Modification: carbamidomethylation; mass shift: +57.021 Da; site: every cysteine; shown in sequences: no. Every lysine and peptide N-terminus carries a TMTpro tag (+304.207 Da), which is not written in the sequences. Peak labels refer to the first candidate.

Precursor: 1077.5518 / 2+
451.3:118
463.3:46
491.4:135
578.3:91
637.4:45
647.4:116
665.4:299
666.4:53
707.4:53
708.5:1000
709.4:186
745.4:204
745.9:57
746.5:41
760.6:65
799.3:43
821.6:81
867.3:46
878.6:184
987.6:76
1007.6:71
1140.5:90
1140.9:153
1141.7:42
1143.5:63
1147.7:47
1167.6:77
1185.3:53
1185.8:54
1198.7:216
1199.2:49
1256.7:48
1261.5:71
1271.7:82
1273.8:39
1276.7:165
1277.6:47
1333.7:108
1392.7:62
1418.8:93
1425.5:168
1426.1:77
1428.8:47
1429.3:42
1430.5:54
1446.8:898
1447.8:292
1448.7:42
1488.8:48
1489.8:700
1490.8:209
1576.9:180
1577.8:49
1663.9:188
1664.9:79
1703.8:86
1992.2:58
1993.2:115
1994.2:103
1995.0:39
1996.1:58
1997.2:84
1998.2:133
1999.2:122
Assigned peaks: 451.3 is y1, 708.5 is y3, 821.6 is y4, 878.6 is y5, 1007.6 is y6, 1167.6 is y7, 1392.7 is y9, 1489.8 is y10, 1576.9 is y11, 1663.9 is y12, 491.4 is b1, 578.3 is b2, 665.4 is b3, 987.6 is b6, 1147.7 is b7, 1276.7 is b8, 1333.7 is b9, 1446.8 is b10, 1703.8 is b12, 647.4 is b3-H2O, 1428.8 is b10-H2O, 463.3 is a1, 637.4 is a3, 1418.8 is a10, 745.4 is y10++ or b4-NH3, 666.4 is b3 isotope, 709.4 is y3 isotope, 1447.8 is b10 isotope, 1490.8 is y10 isotope, 1577.8 is y11 isotope, 1664.9 is y12 isotope
Top hit: WSSPPQCEGLPCK, probability 99%
PTMs: only the fixed ones
Molecular formula: C82[13C]14H150N20[15N]4O27S2
Monoisotopic mass: 2153.0895 Da
Precursor error: -0.2 ppm
Intensity explained: 71%
Bond coverage: 10 of 12
Measured neutral mass: 2153.089 Da

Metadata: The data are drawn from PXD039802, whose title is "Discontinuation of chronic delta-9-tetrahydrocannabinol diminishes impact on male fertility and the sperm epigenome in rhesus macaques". The sample originates from Macaca mulatta. Experimental condition: run type: fraction series; material: seminal fluid; mixed conditions: pre-THC, moderate THC, heavy THC and post-discontinuation samples plus pooled reference. Protein cleavage by trypsin. Tandem mass spectra were obtained on Orbitrap Fusion. Fragment masses are of low resolution, good to about 0.5 m/z.